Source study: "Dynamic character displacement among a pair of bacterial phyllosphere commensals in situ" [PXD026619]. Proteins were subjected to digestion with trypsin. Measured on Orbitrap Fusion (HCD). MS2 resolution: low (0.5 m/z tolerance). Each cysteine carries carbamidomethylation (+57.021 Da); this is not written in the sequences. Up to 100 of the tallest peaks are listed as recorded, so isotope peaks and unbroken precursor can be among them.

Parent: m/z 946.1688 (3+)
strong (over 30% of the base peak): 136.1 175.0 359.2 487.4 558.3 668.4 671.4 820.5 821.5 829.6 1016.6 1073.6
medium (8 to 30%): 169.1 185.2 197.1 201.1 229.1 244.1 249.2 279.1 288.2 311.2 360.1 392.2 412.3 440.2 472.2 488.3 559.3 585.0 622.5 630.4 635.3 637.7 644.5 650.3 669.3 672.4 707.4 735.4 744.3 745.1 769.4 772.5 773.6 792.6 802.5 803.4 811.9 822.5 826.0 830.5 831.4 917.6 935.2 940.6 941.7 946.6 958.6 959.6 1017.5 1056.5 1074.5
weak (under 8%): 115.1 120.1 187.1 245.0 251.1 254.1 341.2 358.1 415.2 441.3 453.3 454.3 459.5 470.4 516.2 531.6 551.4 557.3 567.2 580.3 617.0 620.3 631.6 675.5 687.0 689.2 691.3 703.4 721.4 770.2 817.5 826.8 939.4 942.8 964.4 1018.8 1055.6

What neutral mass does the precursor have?
It comes to 2835.485 Da, via (m/z − 1.00728) × 3.

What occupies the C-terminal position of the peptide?
R, that is, arginine.

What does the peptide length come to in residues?
27 residues long.

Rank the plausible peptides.
VTQLAHGLPVGGELDYLDEGTLAQALR (confidence 99%)

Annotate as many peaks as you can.
y1+ at 175.0 | y2+ at 288.2 | y3+ at 359.2 | y4+ at 487.4 | y5+ at 558.3 | y6+ at 671.4 | y7+ at 772.5 | y8+ at 829.6 | y8++ at 415.2 | y9+ at 958.6 | y10+ at 1073.6 | y12++ at 675.5 | b2+ at 201.1 | b6+ at 650.3 | b7+ at 707.4 | b8+ at 820.5 | b9+ at 917.6 | b10+ at 1016.6 | b13++ at 630.4 | b14++ at 687.0 | b15++ at 744.3 | b16++ at 826.0 | b3-H2O+ at 311.2 | b8-H2O+ at 802.5 | b8-NH3+ at 803.4 | b15-H2O++ at 735.4 | imm. Y at 136.1 | y3+ iso1 at 360.1 | y4+ iso1 at 488.3 | y5+ iso1 at 559.3 | y6+ iso1 at 672.4 | y7+ iso1 at 773.6 | b8+ iso1 at 821.5 | y8+ iso1 at 830.5 | y9+ iso1 at 959.6 | b10+ iso1 at 1017.5 | y10+ iso1 at 1074.5

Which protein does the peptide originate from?
Recombination protein RecR (recR, A0ABU5LLM6, Sphingomonas sanguinis), residues 166 to 192 (shared; other genes: 1).

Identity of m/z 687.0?
Peak at m/z 687.0, assigned b14++: the first 14 residues (VTQLAHGLPVGGEL), charge 2+.

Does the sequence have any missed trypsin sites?
Missed sites: 0.